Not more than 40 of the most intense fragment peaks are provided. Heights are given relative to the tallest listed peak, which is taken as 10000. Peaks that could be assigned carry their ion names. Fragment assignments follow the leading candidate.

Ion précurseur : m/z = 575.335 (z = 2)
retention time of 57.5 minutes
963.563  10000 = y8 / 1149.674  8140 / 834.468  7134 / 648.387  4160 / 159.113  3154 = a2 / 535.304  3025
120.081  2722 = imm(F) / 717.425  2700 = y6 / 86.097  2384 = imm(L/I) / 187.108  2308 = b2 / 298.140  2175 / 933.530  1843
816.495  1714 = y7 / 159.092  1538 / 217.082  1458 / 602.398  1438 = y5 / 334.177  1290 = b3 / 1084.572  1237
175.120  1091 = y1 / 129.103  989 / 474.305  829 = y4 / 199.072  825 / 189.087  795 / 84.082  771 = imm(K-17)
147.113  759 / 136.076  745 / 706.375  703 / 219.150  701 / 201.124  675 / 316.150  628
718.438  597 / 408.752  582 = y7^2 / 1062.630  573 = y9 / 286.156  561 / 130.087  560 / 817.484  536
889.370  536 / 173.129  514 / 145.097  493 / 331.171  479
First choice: SVFVDKLVSR
Confidence in the match: very high, 99%
Modifications: none
Elemental formula: C52H88N14O15
Bonds covered: 7 of 9
From protein: Transmembrane protein 131 (TMEM131, Q92545)
Observed mass: 1148.655 Da
Order not fixed by the main ion series: L7-S9

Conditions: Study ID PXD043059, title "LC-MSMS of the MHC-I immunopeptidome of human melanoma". Sample source (organism): Homo sapiens. Experimental condition: extract: MHC class I immunoprecipitated peptides. Keep in mind that nobody digested this sample with a protease before measuring it. The data come from orbitrap.